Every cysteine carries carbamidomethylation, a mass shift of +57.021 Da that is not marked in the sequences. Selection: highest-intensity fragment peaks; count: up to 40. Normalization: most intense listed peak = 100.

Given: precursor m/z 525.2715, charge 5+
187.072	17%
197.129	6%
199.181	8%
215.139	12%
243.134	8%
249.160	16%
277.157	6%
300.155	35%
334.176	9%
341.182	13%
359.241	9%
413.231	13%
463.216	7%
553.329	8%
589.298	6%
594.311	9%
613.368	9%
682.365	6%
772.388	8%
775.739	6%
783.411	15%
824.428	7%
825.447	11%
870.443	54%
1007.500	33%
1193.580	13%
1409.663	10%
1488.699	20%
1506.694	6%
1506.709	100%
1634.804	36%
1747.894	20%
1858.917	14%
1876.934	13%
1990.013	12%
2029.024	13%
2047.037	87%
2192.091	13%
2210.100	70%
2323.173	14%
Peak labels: internal GE = 187.072, internal EL-CO = 215.139, internal EL = 243.134, internal LY-CO = 249.160, internal LY = 277.157, b(3) = 300.155, internal LYG = 334.176, y(3) = 359.241, internal GELY = 463.216, y(6) = 682.365, y(7) = 783.411, y(8) = 870.443, y(9) = 1007.500, y(10) = 1193.580, y(12) = 1409.663, y(13)-H2O = 1488.699, y(13) = 1506.709, y(14) = 1634.804, y(15) = 1747.894, y(16)-H2O = 1858.917, y(16) = 1876.934, y(17) = 1990.013, y(18)-H2O = 2029.024, y(18) = 2047.037, y(19)-H2O = 2192.091, y(19) = 2210.100, y(20) = 2323.173
Possible peptides:
1) LGELYGLELKPSEWHSTEGHALR	confident, 99%
PTMs: none | Monoisotopic mass: 2621.3238 Da | Error: -1.0 ppm | Backbone bonds with an ion: 15 of 22 | Stretches of unproven order: L1-E3, S12-E13, E18-H20, A21-R23

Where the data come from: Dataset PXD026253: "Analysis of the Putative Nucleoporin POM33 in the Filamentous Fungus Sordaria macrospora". Sample organism: Sordaria macrospora. Sample details: material: mycelium; medium: biomalt maize medium (BMM), liquid; time: 3 days growth; extract: anti-TagRFP-T pulldown, in-gel tryptic digest. Digested with trypsin. MS used: Q Exactive HF. Fragment peaks have been charge-reduced to 1+ wherever their charge could be determined.